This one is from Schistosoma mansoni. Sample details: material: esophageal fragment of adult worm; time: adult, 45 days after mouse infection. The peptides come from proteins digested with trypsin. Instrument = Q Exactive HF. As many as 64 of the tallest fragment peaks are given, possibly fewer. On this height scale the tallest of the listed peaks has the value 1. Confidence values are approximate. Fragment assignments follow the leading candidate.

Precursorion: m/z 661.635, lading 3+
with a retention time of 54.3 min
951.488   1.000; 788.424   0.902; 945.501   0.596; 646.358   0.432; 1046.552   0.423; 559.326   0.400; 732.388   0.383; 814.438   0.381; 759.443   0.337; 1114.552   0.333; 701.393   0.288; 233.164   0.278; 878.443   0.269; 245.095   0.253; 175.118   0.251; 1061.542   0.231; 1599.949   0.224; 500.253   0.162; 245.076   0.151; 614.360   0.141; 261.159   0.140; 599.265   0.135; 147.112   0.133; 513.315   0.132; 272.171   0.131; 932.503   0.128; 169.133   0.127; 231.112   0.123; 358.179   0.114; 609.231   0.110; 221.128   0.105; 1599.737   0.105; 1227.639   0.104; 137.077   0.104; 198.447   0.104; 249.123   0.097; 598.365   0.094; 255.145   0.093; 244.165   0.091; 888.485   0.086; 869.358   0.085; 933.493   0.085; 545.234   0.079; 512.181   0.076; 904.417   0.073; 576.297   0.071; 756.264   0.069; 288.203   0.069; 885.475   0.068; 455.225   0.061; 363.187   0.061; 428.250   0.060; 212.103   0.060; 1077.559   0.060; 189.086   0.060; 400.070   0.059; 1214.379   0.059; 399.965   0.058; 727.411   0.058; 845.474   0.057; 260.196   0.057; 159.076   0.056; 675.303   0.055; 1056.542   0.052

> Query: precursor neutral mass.
1981.883 Da, where the mass equals 3 times (m/z − 1.00728).

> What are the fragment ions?
175.118 y1, 189.086 b2, 255.145 y2-NH3, 272.171 y2, 358.179 int PM(ox)I, 512.181 b4, 513.315 y4, 609.231 b5, 614.360 y5, 701.393 y6, 756.264 b6, 788.424 y7, 869.358 b7, 951.488 y8, 1114.552 y9, 1227.639 y10

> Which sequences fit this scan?
TSC(cam)YPM(ox)IYYSSTQLPR
P(correct): 99%
Likely also present: GAFTGEISPAMIK (2+, m/z 661.34): 147.112 y1, 260.196 y2, 559.326 y5, 646.358 y6, 759.443 y7, 888.485 y8, 945.501 y9, 1046.552 y10